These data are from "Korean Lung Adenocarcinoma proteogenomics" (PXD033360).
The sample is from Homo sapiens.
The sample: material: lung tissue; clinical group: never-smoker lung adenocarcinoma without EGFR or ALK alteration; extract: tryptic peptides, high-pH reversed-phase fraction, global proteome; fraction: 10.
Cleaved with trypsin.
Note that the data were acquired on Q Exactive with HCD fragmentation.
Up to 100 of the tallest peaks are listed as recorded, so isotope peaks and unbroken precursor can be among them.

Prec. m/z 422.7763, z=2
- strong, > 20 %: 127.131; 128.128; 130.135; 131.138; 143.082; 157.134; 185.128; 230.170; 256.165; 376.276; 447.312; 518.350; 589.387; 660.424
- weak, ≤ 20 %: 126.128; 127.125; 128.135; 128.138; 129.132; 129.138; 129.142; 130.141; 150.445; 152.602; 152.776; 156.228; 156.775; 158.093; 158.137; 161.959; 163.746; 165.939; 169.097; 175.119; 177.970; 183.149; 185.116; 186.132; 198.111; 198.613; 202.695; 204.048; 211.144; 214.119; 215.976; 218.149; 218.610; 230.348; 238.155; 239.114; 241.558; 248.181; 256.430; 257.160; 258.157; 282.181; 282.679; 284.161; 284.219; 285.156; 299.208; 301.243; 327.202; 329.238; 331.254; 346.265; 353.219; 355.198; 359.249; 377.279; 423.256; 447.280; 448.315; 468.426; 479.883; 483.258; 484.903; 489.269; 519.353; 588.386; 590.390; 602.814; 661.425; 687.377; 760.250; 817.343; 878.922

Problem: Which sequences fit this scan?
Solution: ALAAAAK(tmt)
Certainty: 95%

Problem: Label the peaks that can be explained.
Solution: 126.128 reporter ion, 127.125 reporter ion, 127.131 reporter ion, 128.128 reporter ion, 128.135 reporter ion, 128.138 reporter ion, 129.132 reporter ion, 129.138 reporter ion, 129.142 reporter ion, 130.135 reporter ion, 130.141 reporter ion, 131.138 reporter ion, 143.082 int AA, 157.134 a2, 158.137 a2 iso1, 185.128 b2, 186.132 b2 iso1, 214.119 int AAA, 230.170 tag ion, 238.155 b3-H2O, 256.165 b3, 285.156 int AAAA, 299.208 a4, 327.202 b4, 359.249 y1-NH3, 376.276 y1, 377.279 y1 iso1, 447.312 y2, 448.315 y2 iso1, 518.350 y3, 519.353 y3 iso1, 589.387 y4, 590.390 y4 iso1, 660.424 y5, 661.425 y5 iso1

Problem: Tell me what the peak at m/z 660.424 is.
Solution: The ion observed at m/z 660.424 is y5. It represents the last 5 residues (AAAAK), charge 1+.

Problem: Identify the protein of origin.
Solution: Myosin-11 (MYH11, P35749), residues 1613 to 1619; the same sequence is also encoded elsewhere (other genes: 1).

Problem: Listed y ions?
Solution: y1, y2, y3, y4 and y5.

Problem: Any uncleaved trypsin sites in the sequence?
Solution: No.